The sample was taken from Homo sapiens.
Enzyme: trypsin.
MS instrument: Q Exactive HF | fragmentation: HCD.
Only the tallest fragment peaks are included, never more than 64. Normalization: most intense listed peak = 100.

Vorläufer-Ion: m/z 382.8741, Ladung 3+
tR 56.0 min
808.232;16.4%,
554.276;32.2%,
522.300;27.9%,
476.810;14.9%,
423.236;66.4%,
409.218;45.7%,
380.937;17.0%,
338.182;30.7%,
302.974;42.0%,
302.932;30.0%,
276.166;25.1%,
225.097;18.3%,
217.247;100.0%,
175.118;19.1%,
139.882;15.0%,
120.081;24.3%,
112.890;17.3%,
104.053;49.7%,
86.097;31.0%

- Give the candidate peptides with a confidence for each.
  SHLALAMFTR (confidence 0.99)

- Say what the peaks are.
  y3 at 423.236 | Imm-M at 104.053 | b4 at 409.218 | y4 at 554.276 | Imm-L/I at 86.097 | b3 at 338.182 | b5 at 522.300 | y2 at 276.166 | Imm-F at 120.081 | y1 at 175.118 | b2 at 225.097

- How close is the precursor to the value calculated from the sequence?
  Theoretical m/z = 382.8745, thus error = -0.9 ppm.